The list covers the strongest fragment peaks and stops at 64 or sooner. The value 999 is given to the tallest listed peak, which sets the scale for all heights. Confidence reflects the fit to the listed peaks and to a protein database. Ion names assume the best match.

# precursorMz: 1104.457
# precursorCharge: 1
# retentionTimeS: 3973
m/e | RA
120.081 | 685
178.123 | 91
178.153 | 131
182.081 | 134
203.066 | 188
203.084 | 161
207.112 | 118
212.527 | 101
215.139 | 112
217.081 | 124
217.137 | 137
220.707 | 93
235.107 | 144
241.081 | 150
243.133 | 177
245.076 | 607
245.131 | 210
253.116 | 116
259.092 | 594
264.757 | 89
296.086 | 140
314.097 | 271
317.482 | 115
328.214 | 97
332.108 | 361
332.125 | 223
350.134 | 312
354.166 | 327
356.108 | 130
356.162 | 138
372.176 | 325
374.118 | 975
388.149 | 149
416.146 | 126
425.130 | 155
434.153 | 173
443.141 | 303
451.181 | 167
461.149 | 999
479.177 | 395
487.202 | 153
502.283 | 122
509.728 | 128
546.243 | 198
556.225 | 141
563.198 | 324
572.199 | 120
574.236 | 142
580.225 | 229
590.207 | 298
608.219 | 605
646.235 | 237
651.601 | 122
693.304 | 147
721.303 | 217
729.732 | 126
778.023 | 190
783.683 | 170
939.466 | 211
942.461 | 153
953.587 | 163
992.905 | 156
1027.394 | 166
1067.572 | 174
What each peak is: y1 +Y at 182.081, y2 +A at 253.116, b2 +FS at 235.107, b3 +D at 350.134, b4 +E at 479.177, b5 +E at 608.219, b6 +I at 721.303, b5-18 at 590.207, a2 at 207.112, a4 at 451.181, a5 at 580.225, a6 at 693.304, int(SDE-18) at 314.097, int(SDE) at 332.108, int(EEI-18) at 354.166, int(DEE-18) at 356.108, int(EEI) at 372.176, int(DEE) at 374.118, int(SDEE) at 461.149, int(DEEI) at 487.202, immonium F at 120.081
Likeliest peptide: FSDEEIMAY (confident, 99%)
Formula: C49H69N9O18S | Backbone bonds with an ion: 7 of 8 | Organism: Homo sapiens | Observed mass: 1103.450 Da

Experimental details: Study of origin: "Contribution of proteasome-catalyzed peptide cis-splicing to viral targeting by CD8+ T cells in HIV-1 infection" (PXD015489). Sample organism: Homo sapiens. Sample conditions: strain: C8166; material: T cell line cells; treatment: HIV-1 IIIB infection; extract: HLA class I-bound peptides (W6/32 immunoprecipitation). These are peptides measured without any protease digest. For these measurements the instrument was Orbitrap Fusion Lumos.